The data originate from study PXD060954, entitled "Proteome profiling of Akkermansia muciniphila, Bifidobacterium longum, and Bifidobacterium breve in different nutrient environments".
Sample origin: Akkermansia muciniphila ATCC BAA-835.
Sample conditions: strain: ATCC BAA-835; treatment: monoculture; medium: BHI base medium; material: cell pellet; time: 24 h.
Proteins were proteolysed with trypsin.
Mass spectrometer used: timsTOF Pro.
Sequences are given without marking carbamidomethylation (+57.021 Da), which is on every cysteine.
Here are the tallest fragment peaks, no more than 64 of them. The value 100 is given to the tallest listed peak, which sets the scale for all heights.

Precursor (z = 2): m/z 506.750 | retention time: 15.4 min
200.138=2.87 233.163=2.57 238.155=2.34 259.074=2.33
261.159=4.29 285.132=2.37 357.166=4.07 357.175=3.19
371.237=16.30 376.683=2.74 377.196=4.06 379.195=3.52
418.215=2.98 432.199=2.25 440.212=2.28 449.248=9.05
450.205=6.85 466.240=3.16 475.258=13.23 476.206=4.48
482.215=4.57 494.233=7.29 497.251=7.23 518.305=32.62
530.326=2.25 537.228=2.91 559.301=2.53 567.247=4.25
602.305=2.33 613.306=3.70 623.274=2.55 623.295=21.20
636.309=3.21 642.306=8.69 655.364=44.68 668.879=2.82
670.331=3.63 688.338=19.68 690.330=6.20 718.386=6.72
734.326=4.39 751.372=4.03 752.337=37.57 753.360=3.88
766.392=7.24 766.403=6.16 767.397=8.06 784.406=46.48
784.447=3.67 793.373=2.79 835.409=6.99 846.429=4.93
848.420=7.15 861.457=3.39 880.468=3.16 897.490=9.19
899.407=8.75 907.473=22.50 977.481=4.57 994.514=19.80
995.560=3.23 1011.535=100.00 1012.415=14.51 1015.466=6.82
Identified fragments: 233.16 = a2; 261.16 = b2; 377.20 = y3; 450.21 = y7(2+); 537.23 = b4; 559.30 = y5-CH4SO; 623.30 = y5; 636.31 = b5; 688.34 = y6-CH4SO; 734.33 = y6-H2O; 752.34 = y6; 835.41 = y7-CH4SO; 899.41 = y7
Proposed sequence: LFEM(ox)VMAR, probability 95%
Calculated monoisotopic mass: 1011.4882 Da | Matched intensity: 20% | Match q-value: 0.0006 | Residues the ladder does not order: M6-R8